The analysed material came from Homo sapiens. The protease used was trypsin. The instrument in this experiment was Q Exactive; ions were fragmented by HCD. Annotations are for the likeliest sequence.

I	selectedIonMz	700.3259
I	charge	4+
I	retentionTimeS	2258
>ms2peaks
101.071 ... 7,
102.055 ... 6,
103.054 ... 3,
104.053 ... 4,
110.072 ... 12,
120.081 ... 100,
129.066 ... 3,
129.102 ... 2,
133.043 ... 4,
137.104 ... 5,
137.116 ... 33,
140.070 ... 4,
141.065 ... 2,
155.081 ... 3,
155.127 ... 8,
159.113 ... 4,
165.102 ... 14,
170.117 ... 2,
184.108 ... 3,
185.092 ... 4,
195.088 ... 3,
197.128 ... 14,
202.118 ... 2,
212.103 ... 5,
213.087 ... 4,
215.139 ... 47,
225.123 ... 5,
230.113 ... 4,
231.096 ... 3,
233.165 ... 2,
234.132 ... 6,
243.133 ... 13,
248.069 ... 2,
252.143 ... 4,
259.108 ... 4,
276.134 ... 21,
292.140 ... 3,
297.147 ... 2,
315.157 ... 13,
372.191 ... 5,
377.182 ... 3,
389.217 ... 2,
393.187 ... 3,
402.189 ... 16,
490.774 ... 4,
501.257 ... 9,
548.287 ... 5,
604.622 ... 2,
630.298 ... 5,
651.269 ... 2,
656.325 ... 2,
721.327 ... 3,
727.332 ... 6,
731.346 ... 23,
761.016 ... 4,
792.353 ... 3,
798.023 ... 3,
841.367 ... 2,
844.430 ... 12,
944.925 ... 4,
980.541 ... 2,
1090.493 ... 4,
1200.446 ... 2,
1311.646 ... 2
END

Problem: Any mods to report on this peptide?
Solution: Yes, it bears a heavy SILAC label on K17, carbamidomethylation on C23 and a heavy SILAC label on K24.

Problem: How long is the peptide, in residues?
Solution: It has 24 residues.

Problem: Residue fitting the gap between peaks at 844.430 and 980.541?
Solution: The spacing comes out at 136.111. That corresponds to lysine (K) with a heavy SILAC label, residue mass 136.109.

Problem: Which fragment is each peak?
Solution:
101.071	Imm-Q
102.055	a1
104.053	Imm-M
110.072	Imm-H
120.081	Imm-F
133.043	Imm-C(cam)
137.116	y1-H2O
155.081	internal-PG
155.127	y1
195.088	internal-GH
202.118	internal-QT-CO
212.103	internal-QT-H2O
213.087	internal-TE-H2O
215.139	a2
225.123	b2-H2O
230.113	internal-QT
231.096	internal-TE
243.133	b2
248.069	internal-SC(+57.02)
252.143	internal-DK(+8.01)
276.134	internal-FQ
292.140	internal-PGH
297.147	y2-H2O
315.157	y2
372.191	b3-H2O
377.182	internal-FQT
389.217	internal-LFQ
393.187	internal-TPGH
402.189	y3
490.774	y8^2+
501.257	y4
548.287	y9^2+
630.298	y5
651.269	internal-PGHTEE
656.325	y11^2+
727.332	y19^3+
731.346	y6
761.016	y20^3+
844.430	y7
944.925	y16^2+
980.541	y8
1090.493	y19^2+
1311.646	y11

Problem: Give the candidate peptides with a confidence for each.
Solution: ELFQTPGHTEESMTDDK(+8.01)ITEVSC(+57.02)K(+8.01) (0.99)

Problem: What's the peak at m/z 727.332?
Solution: That peak, m/z 727.332, is y19^3+: the last 19 residues (PGHTEESMTDDKITEVSCK), charge 3+.

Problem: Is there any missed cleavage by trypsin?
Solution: There are none.

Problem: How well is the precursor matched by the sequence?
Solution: Expected m/z 700.3262; deviation -0.4 ppm.